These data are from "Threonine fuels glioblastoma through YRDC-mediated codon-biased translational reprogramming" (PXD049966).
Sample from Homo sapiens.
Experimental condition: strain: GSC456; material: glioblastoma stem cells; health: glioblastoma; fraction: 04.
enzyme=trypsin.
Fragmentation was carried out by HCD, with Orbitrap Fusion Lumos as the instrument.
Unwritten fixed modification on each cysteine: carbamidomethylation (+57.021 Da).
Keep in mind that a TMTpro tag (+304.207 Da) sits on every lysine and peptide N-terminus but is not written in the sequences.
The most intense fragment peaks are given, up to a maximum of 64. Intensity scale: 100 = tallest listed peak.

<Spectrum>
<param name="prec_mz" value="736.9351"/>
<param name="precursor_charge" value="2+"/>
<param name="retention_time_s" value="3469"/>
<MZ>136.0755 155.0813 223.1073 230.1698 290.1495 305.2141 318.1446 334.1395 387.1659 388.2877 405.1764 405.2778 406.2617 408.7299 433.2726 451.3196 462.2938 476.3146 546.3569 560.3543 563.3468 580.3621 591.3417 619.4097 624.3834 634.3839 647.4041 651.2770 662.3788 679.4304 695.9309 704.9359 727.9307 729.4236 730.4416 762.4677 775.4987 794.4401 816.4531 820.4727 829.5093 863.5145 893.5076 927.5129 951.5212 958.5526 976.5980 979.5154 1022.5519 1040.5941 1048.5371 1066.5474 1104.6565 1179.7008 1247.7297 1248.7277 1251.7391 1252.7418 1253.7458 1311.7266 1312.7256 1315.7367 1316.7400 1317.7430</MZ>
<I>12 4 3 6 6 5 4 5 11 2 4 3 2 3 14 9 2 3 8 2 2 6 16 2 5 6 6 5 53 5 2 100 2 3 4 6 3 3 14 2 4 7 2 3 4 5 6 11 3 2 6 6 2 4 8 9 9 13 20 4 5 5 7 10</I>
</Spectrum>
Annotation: 704.9359 is p-CH4SO 2+ | 433.2726 is b1 | 451.3196 is y1 | 546.3569 is b2 | 863.5145 is y5-CH4SO | 580.3621 is y2 | 647.4041 is b3 | 762.4677 is y4-CH4SO | 976.5980 is y6-CH4SO | 958.5526 is b6-CH4SO | 305.2141 is whole tag | 679.4304 is y3 | 730.4416 is b4-CH4SO | 829.5093 is b5-CH4SO | 405.2778 is a1 | 927.5129 is y5 | 1022.5519 is b6 | 794.4401 is b4 | 727.9307 is p-H2O 2+ | 893.5076 is b5 | 1040.5941 is y6 | 619.4097 is a3
Potential peptides:
1. QLTM[Oxidation]VEK 0.90
Mass error: -0.6 ppm; Share of listed intensity explained: 40%; Bond coverage: 6 of 6; Protein: Rab proteins geranylgeranyltransferase component A 1 (CHM, P24386); Position in protein: 286-292; Precursor neutral mass: 1471.856 Da